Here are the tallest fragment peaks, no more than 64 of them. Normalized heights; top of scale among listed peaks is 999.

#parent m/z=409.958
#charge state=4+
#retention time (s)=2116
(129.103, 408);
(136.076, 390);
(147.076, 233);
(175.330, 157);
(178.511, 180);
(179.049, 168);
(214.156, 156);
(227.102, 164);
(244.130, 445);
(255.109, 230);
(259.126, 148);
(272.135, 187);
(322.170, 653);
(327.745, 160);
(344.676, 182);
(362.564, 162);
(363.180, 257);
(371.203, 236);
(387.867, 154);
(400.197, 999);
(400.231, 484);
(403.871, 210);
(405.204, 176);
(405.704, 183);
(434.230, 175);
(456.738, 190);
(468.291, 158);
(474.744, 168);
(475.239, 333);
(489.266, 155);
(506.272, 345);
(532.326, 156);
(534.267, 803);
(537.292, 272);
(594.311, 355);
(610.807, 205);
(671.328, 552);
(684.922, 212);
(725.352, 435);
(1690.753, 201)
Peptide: DRVYHQLMGHRPQ (prob. 99%)
Modified residues: none
Chemical formula: C70H109N25O19S
Cleavage: one end was not made by the enzyme
Residues the ladder does not order: D1-R2
Annotation: 400.197 -> b6(2+) | 534.267 -> b4 | 671.328 -> b5 | 400.231 -> y3 | 244.130 -> y2 | 725.352 -> y6 | 136.076 -> immonium Y | 594.311 -> y5 | 506.272 -> a4 | 475.239 -> y8-17(2+) | 537.292 -> y4 | 363.180 -> y6(2+) | 371.203 -> b3 | 147.076 -> y1 | 255.109 -> b2-17 | 456.738 -> b7(2+) | 272.135 -> b2 | 405.704 -> precursor-17(4+) | 227.102 -> y2-17 | 259.126 -> b4-17(2+)

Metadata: For digestion, Asp-N was used. Note that the data were acquired on Orbitrap Exploris 480 with HCD fragmentation.